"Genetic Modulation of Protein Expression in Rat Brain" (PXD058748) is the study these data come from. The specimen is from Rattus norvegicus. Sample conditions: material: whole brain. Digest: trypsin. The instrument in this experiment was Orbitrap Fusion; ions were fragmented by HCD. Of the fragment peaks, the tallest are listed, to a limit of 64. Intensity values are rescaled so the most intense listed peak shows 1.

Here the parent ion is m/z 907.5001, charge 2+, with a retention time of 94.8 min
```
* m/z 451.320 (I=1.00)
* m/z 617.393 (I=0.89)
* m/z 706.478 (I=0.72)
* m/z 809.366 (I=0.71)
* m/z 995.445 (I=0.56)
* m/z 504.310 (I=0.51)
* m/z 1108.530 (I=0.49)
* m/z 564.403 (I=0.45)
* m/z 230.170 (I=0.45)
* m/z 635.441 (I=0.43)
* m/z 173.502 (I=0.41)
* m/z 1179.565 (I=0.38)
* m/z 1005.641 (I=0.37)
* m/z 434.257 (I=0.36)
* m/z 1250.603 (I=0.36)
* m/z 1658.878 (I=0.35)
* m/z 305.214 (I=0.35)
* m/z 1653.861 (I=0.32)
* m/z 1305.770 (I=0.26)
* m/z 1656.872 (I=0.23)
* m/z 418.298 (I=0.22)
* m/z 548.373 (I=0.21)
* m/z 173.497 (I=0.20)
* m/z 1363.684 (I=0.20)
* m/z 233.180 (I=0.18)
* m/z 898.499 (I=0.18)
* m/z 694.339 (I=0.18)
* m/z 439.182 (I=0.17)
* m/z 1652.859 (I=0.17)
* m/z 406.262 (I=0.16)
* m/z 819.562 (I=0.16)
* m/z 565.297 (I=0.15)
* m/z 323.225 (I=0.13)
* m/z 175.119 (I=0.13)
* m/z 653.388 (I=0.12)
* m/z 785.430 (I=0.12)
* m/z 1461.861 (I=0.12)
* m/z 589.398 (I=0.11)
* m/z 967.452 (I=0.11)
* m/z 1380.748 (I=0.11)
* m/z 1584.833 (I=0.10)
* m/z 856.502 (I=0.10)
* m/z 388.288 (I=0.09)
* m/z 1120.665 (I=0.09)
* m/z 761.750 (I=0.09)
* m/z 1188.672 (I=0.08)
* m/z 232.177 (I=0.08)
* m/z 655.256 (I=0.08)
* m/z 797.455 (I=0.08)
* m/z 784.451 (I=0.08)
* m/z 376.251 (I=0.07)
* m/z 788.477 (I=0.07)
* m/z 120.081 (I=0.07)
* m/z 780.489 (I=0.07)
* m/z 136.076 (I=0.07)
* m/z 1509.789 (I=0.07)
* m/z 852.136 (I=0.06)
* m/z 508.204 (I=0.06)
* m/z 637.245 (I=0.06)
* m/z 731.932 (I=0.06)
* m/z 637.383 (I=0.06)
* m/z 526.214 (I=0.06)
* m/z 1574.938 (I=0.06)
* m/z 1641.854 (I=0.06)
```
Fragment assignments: 451.320 is y1, 564.403 is y2, 635.441 is y3, 706.478 is y4, 819.562 is y5, 1005.641 is y6, 1120.665 is y7, 1380.748 is y9, 434.257 is b1, 565.297 is b2, 694.339 is b3, 809.366 is b4, 995.445 is b5, 1108.530 is b6, 1179.565 is b7, 1250.603 is b8, 1363.684 is b9, 406.262 is a1, 967.452 is a5, 898.499 is parent-18^2, 305.214 is whole tag
Best match: (+304.21)-EMEDWIAALK(+304.21) (99%)
Formula: C70[13C]14H134N14[15N]4O23S
Calculated monoisotopic mass: 1812.9941 Da
Bonds covered: 9 of 9
Protein's organism: Rattus norvegicus
Precursor neutral mass: 1812.986 Da